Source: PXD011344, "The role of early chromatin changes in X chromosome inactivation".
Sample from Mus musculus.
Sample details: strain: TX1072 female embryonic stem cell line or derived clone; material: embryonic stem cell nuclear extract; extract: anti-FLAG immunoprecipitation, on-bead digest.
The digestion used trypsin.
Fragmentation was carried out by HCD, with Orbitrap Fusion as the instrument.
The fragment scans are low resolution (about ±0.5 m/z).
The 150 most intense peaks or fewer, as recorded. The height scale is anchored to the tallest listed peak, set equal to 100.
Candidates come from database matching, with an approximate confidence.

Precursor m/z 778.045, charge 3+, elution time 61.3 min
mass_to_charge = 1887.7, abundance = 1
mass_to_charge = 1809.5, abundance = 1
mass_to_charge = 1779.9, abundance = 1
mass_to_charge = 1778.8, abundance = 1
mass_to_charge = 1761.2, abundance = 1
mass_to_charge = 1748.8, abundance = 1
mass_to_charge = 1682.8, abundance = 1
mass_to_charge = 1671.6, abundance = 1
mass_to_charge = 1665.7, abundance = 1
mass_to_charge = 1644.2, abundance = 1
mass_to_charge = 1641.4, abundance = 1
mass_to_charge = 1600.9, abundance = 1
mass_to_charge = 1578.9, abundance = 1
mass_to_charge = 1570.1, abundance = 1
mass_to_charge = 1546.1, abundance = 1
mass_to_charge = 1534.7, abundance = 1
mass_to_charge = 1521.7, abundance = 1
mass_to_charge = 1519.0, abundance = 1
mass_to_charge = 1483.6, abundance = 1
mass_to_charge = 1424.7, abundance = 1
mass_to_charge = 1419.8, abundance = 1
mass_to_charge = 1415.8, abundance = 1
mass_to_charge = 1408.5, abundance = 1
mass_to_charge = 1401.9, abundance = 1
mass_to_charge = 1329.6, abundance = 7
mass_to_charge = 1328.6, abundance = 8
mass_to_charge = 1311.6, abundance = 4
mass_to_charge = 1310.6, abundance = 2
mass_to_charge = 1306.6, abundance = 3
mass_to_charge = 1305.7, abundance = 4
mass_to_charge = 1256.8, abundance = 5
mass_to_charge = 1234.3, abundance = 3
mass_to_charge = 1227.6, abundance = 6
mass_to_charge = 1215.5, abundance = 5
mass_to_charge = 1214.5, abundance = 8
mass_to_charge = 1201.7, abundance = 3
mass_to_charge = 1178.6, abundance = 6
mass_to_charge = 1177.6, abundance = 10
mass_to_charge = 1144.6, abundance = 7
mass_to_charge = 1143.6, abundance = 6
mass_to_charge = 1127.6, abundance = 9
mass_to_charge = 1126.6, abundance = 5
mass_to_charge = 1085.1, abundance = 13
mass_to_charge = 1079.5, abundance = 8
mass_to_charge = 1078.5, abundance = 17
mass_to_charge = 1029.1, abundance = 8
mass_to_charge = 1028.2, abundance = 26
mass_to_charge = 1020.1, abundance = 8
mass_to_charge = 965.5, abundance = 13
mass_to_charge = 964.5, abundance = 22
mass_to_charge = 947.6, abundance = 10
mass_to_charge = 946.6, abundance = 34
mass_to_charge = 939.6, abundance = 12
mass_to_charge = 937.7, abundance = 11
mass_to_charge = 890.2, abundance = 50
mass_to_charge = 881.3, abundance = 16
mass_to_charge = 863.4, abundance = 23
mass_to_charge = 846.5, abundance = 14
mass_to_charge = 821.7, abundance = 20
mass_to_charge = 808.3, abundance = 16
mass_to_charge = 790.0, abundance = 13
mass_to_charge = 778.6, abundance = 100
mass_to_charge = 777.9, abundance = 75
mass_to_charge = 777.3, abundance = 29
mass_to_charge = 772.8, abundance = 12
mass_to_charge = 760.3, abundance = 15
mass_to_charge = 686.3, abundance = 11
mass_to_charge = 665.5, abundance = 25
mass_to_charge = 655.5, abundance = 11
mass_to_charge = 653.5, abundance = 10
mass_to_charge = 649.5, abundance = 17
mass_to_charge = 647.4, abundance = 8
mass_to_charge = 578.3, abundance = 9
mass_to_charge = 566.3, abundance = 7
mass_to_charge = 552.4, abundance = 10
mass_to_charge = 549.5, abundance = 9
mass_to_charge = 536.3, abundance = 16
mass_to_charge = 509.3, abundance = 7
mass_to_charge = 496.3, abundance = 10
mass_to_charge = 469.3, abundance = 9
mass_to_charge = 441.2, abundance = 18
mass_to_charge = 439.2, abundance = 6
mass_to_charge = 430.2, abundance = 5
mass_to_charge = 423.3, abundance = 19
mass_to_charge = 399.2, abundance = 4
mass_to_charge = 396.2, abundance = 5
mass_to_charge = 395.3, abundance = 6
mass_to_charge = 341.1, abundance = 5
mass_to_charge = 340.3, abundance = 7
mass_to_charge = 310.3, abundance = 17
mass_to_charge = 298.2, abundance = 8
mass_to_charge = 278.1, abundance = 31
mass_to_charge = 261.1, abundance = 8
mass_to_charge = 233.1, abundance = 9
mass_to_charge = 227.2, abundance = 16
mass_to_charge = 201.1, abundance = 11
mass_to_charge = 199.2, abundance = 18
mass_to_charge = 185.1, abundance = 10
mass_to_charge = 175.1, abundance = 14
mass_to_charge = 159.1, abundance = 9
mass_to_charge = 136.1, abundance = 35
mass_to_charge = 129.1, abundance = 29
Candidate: YNYLSLDSAKVNGVDDAANFR
Reliability: 0.99
PTMs: none; Molecular formula: C102H154N28O35; Calculated mass: 2331.1131 Da; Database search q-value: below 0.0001; Protein match: Unconventional myosin-Ib (Myo1b, P46735)
Annotation:
imm Y	136.1
y(1)	175.1
b(2)-NH3	261.1
b(2)	278.1
b(3)-H2O	423.3
b(3)	441.2
b(4)-H2O	536.3
y(5)	578.3
y(12)++	653.5
y(15)++	790.0
y(7)	808.3
y(16)++	846.5
y(17)++	890.2
y(18)-H2O++	937.7
y(18)++	946.6
y(9)	964.5
y(9) M+1	965.5
y(19)++	1028.2
y(10)	1078.5
y(20)++	1085.1
y(11)	1177.6
y(11) M+1	1178.6
y(12)	1305.7
y(12) M+1	1306.6
y(17)	1778.8
y(17) M+1	1779.9